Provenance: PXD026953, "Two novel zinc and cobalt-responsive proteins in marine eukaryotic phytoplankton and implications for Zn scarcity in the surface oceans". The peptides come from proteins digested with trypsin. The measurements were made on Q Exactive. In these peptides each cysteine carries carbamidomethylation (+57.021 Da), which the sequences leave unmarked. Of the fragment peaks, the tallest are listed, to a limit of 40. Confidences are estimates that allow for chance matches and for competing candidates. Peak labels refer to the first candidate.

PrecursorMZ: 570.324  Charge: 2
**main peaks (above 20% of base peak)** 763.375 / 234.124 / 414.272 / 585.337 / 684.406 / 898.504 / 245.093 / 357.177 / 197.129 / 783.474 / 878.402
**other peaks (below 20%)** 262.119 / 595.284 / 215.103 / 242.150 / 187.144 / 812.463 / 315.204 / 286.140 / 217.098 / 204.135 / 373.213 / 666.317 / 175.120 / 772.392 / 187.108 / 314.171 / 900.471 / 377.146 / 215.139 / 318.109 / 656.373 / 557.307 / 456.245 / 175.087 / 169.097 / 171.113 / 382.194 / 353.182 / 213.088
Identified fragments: y2+ (204.14) | y4+ (414.27) | y6+ (585.34) | y7+ (684.41) | y8+ (783.47) | y9+ (898.50) | b3+ (242.15) | b4+ (357.18) | b5+ (456.25) | y2-NH3+ (187.11) | int. AVD (286.14) | int. VDV (314.17)
First choice: AAVDVVGNPLGK
Estimated confidence: 99%
Monoisotopic mass: 1138.6346 Da
Backbone bonds with an ion: 6 of 11
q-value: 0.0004
Measured neutral mass: 1138.633 Da